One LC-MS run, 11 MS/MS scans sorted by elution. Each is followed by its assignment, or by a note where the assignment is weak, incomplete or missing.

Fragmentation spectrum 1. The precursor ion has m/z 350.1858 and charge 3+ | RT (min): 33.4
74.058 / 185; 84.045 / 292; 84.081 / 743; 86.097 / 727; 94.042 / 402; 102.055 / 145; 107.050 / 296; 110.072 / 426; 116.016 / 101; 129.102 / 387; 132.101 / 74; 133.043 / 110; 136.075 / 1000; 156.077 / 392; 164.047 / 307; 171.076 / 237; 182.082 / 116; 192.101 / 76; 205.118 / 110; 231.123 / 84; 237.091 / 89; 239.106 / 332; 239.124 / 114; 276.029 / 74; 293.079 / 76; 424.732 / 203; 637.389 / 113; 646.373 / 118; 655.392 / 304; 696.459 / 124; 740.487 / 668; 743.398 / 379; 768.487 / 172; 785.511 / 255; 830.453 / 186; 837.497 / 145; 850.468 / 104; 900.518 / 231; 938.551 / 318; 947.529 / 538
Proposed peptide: unknown

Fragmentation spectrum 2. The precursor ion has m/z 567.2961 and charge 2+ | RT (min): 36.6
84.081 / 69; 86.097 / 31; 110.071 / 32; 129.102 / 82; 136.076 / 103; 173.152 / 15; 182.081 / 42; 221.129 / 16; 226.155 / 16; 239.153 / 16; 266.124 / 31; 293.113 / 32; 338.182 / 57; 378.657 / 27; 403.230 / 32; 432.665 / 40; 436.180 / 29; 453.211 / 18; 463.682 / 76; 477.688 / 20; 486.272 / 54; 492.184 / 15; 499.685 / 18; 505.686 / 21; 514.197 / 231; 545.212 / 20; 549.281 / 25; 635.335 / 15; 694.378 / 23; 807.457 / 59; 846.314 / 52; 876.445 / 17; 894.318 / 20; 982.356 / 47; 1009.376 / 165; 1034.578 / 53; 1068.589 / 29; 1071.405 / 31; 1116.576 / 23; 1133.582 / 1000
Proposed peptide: KEGPSPKVEY
Confidence: moderate
Fragment annotation: 84.081 [immonium K-NH3], 136.076 [immonium Y], 182.081 [y1], 293.113 [y2-H2O], 403.230 [b8-H2O 2+], 635.335 [y5], 876.445 [y8], 1133.582 [prec]

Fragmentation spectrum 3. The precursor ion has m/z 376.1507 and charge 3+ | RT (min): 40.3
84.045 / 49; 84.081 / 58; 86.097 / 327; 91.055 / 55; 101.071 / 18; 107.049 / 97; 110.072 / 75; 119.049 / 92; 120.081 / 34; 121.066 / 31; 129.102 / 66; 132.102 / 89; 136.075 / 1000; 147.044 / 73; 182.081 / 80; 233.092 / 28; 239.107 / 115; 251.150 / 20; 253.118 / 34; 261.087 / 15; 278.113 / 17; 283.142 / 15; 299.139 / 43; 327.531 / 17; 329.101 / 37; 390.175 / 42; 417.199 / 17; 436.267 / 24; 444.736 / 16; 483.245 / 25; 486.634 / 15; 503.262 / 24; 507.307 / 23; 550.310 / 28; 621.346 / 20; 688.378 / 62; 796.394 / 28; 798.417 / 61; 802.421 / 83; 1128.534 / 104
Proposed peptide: none found

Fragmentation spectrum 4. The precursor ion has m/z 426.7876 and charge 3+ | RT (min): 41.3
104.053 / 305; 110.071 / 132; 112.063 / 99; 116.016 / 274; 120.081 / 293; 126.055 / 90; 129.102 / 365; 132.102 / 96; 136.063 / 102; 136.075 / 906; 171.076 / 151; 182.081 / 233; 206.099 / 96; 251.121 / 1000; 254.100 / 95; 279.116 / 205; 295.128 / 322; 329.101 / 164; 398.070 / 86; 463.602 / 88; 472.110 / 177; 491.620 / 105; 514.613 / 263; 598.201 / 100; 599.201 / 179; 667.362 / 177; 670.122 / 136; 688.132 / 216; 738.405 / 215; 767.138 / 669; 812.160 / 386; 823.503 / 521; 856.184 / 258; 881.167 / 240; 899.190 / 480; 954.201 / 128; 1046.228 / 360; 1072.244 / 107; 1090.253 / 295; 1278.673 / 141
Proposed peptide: unassigned

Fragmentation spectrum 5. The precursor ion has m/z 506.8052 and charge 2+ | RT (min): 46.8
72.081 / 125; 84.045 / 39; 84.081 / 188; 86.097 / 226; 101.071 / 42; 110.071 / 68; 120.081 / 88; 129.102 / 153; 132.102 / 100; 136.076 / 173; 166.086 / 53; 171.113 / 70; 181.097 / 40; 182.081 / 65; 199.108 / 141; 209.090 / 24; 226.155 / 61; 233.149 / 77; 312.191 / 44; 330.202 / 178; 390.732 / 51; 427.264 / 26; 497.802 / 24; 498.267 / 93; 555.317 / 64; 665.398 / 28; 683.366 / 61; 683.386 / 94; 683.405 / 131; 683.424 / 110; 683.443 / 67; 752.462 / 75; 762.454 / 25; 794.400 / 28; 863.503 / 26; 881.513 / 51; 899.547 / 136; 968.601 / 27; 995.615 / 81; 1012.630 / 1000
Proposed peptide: KPVISASPTI
Confidence: weak
Close rivals: KPKETVPTL [very weak]
Fragment annotation, assuming the first: 72.081 [immonium V], 84.081 [immonium K-NH3], 86.097 [immonium L/I], 132.102 [y1], 226.155 [b2], 233.149 [y2], 312.191 [y3-H2O], 330.202 [y3], 390.732 [b8 2+], 497.802 [prec-H2O 2+], 555.317 [internal PVISAS], 665.398 [b7-H2O], 683.405 [b7], 762.454 [b8-H2O], 863.503 [b9-H2O], 881.513 [b9]

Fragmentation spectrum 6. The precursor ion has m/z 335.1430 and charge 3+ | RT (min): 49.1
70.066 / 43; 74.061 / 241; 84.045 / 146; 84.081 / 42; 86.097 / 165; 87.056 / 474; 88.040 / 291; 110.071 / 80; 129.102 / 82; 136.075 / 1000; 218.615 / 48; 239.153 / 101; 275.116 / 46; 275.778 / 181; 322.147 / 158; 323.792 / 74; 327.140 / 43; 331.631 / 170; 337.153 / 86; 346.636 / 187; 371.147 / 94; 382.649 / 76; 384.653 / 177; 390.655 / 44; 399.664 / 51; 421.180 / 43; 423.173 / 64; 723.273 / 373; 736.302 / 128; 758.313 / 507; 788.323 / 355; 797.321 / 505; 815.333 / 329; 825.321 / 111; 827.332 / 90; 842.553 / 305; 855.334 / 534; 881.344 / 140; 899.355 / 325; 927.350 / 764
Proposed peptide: unidentified

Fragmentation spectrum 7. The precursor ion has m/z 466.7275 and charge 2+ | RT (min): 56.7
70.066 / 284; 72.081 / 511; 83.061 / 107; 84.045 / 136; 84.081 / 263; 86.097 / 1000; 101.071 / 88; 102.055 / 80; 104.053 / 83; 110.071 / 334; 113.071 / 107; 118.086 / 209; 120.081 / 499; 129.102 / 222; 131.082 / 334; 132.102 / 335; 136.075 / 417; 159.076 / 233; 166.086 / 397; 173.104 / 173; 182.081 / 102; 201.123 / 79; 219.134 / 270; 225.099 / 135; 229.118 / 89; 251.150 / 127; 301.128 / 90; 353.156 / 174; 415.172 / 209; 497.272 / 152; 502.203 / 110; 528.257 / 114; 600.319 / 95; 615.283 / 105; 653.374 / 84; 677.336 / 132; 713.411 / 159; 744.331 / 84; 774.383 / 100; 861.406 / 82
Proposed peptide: ASNYHLEV
Confidence: moderate
Fragment annotation: 72.081 [immonium V], 84.045 [immonium E-H2O], 86.097 [immonium L/I], 102.055 [immonium E], 110.071 [immonium H], 118.086 [y1], 131.082 [a2], 136.075 [immonium Y], 159.076 [b2], 229.118 [y2-H2O], 251.150 [internal HL], 301.128 [internal YH], 415.172 [internal NYH], 497.272 [y4], 502.203 [internal SNYH], 528.257 [internal NYHL], 774.383 [y6], 861.406 [y7]

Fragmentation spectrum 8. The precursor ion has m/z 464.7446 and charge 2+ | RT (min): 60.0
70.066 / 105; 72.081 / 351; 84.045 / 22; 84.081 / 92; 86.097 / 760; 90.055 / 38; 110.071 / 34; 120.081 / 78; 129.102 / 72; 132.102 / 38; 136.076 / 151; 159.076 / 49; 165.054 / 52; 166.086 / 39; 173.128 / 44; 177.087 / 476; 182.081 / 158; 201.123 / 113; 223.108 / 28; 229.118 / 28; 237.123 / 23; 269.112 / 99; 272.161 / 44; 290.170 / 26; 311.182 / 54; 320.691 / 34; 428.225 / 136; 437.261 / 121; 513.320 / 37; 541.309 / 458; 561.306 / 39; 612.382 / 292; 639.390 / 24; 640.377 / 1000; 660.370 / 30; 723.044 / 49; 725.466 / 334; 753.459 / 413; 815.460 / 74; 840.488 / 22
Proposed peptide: no peptide assigned

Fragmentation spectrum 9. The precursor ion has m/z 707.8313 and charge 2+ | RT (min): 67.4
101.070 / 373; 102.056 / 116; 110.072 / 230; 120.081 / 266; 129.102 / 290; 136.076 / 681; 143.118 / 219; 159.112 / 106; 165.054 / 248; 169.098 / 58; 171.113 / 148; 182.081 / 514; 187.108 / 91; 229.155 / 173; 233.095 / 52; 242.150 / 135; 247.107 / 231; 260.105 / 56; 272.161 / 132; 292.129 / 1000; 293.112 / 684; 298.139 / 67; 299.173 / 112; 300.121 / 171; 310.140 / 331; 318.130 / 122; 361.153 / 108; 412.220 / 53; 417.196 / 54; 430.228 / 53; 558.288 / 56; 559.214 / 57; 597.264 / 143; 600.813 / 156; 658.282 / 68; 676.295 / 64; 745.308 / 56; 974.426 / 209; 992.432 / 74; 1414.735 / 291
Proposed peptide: unassigned

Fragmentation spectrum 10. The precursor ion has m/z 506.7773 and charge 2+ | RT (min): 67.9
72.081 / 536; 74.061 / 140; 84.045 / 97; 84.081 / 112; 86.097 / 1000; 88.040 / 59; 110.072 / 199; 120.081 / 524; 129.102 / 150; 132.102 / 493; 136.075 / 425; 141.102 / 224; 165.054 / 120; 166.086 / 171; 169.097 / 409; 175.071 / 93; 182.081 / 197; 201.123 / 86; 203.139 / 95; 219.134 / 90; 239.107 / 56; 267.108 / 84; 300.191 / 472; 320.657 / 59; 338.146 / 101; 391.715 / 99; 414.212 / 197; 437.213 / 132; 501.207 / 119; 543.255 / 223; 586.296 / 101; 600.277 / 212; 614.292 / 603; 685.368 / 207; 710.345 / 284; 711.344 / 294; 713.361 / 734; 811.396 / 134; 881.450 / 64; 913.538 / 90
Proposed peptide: IYHEAVPAL
Confidence: strong
Fragment annotation: 72.081 [immonium V], 84.045 [immonium E-H2O], 86.097 [immonium L/I], 110.072 [immonium H], 132.102 [y1], 136.075 [immonium Y], 141.102 [internal PA-CO], 169.097 [internal PA], 203.139 [y2], 267.108 [internal HE], 300.191 [y3], 338.146 [internal HEA], 414.212 [b3], 437.213 [internal HEAV], 501.207 [internal YHEA], 543.255 [b4], 586.296 [a5], 614.292 [b5], 685.368 [a6], 713.361 [b6], 881.450 [b8]

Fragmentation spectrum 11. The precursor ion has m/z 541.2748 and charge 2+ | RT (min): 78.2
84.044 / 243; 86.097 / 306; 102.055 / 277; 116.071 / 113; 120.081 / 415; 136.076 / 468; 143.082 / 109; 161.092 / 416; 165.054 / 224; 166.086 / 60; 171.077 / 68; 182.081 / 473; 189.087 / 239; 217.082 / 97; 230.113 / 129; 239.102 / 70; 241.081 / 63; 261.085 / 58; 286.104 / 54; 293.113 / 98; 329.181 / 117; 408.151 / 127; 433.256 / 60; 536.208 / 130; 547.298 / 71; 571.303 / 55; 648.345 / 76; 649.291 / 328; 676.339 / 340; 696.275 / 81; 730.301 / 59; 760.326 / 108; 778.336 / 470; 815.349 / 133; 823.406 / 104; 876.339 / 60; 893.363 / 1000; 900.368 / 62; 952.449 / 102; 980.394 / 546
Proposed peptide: TQVIEISEY
Confidence: moderate
Fragment annotation: 84.044 [immonium E-H2O], 86.097 [immonium L/I], 102.055 [immonium E], 136.076 [immonium Y], 182.081 [y1], 230.113 [b2], 293.113 [y2-H2O], 329.181 [b3], 571.303 [b5]

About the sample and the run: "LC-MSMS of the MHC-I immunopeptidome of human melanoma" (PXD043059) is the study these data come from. Species of origin: Homo sapiens. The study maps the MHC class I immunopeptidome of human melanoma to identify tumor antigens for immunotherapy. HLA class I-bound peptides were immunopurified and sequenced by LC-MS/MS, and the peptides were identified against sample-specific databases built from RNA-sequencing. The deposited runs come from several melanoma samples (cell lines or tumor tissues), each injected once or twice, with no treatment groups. Recorded for this sample: extract: MHC class I immunoprecipitated peptides. The peptides under study were measured in the absence of a protease digestion step. Data were collected on orbitrap.